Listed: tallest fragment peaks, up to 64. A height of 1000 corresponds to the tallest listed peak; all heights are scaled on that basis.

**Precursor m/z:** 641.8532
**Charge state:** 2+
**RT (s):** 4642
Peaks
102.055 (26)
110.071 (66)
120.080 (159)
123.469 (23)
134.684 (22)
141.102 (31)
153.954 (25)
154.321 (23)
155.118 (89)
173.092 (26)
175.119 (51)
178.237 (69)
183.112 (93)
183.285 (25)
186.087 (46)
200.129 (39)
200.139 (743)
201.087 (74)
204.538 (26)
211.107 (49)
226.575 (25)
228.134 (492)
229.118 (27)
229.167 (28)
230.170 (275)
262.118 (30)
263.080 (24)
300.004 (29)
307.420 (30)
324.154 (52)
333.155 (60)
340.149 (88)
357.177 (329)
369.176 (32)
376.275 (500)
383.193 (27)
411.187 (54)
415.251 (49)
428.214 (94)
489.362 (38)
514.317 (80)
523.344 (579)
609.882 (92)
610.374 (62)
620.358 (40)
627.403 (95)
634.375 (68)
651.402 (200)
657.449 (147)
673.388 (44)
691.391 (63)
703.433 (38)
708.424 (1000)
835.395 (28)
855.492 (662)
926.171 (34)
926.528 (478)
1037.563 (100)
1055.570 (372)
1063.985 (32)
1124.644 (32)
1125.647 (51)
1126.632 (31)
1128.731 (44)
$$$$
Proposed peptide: NIEAFGQFK[+229.1629], 0.99
Calculated monoisotopic mass: 1281.6920 Da
Mass error: -0.1 ppm
Matched intensity: 78%
Backbone bonds with an ion: 7 of 8
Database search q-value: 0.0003
Protein match: Complement component C9 (C9, A0ABI8A5A3)
Residues: 66-74
Organism: Felis catus
Precursor neutral mass: 1281.692 Da
Marked peaks: 376.275: y(1) | 523.344: y(2) | 651.402: y(3) | 708.424: y(4) | 855.492: y(5) | 926.528: y(6) | 1055.570: y(7) | 228.134: b(2) | 357.177: b(3) | 428.214: b(4) | 634.375: y(3)-NH3 | 691.391: y(4)-NH3 | 1037.563: y(7)-H2O | 211.107: b(2)-NH3 | 340.149: b(3)-NH3 | 411.187: b(4)-NH3 | 200.139: a(2) | 173.092: internal-EA-CO | 186.087: internal-GQ | 201.087: internal-EA | 333.155: internal-FGQ | 102.055: immonium E | 120.080: immonium F | 230.170: cleaved tag

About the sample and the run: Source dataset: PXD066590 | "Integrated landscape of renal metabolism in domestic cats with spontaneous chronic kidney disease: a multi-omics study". organism=Felis catus. Conditions of this sample: material: kidney medulla. The digest was prepared with trypsin. Instrument | Orbitrap Fusion Lumos.